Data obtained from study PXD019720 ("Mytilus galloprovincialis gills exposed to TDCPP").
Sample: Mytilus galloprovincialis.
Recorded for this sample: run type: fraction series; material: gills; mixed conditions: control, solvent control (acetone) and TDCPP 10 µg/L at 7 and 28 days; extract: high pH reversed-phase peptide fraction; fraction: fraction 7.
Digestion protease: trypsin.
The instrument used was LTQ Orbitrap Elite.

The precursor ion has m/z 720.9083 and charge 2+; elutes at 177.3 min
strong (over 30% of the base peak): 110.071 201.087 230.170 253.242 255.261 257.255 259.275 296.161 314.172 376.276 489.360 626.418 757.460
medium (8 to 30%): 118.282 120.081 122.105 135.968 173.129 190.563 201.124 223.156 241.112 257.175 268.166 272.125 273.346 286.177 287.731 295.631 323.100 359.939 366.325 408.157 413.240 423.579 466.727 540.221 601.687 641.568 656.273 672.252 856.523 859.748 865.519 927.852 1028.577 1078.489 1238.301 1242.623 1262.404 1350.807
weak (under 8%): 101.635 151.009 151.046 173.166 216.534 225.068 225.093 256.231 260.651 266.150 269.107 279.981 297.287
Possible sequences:
1. [Acetyl]-ASLVGDVMHLK[TMT6plex]: 0.99
Mods: acetylation on the N-terminus and a TMT 6/10/11-plex tag on K11 | Mass error: +0.8 ppm | Explained intensity: 42% | Bonds covered: 8 of 10 | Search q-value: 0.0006 | Observed mass: 1439.802 Da
Ions assigned: 110.07: immonium H, 201.09: b2, 230.17: intact tag, 272.13: VGD internal, 286.18: a3, 296.16: b3-H2O, 314.17: b3, 376.28: y1, 413.24: b4, 489.36: y2, 626.42: y3, 757.46: y4, 856.52: y5, 1028.58: y7